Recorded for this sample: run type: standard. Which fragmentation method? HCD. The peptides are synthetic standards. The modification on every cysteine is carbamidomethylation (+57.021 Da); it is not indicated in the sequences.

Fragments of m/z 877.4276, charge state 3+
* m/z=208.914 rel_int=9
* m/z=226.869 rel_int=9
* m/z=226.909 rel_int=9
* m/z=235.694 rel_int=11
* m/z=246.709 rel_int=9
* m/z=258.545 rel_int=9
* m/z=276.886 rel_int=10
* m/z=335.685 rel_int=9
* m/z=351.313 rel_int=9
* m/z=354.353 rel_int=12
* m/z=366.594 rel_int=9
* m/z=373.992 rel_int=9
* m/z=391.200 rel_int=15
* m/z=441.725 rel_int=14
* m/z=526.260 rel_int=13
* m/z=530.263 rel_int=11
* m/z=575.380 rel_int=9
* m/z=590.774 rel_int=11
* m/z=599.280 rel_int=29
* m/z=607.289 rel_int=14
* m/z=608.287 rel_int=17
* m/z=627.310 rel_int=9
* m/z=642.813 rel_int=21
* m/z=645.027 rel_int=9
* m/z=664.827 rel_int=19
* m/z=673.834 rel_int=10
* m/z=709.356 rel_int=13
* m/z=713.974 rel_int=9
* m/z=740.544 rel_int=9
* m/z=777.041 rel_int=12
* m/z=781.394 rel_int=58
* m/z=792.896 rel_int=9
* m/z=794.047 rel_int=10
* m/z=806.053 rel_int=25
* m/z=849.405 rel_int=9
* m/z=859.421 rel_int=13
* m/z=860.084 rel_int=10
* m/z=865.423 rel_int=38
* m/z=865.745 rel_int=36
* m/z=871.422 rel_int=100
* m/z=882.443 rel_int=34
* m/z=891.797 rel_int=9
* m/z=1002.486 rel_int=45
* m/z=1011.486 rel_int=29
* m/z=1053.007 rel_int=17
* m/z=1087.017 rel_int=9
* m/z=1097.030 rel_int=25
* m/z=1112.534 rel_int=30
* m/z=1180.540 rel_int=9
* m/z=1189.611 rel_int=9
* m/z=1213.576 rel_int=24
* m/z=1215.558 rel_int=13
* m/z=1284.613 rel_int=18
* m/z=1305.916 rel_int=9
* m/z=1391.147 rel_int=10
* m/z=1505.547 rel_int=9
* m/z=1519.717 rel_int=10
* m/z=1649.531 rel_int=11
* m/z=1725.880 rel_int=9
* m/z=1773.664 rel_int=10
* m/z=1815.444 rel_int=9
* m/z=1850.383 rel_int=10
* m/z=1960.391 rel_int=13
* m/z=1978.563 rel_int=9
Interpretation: ITSHSTPSFTSSIATTETPSHSTPR
Confidence: strong
Modified residues: none | Elemental formula: C111H176N32O42 | Monoisotopic mass: 2629.2620 Da | Precursor error: -0.4 ppm | Share of listed intensity explained: 57% | Measured neutral mass: 2629.261 Da | Residues whose order the peaks leave open: I1-T2, H4-S5, P7-T10, S11-I13, P19-R25
Peak identities: y7 2+ = 391.200; y8 2+ = 441.725; b5 = 526.260; b10 2+ = 530.263; y11 2+ = 607.289; b12-H2O 2+ = 608.287; b6 = 627.310; y12 2+ = 642.813; b13-H2O 2+ = 664.827; b13 2+ = 673.834; b14 2+ = 709.356; y22 3+ = 777.041; y7 = 781.394; y23 3+ = 806.053; y8-NH3 = 865.423; precursor-H2O 3+ = 871.422; y8 = 882.443; y19 2+ = 1002.486; y9 = 1011.486; y20 2+ = 1053.007; y10 = 1112.534; y11 = 1213.576; b12-H2O = 1215.558; y12 = 1284.613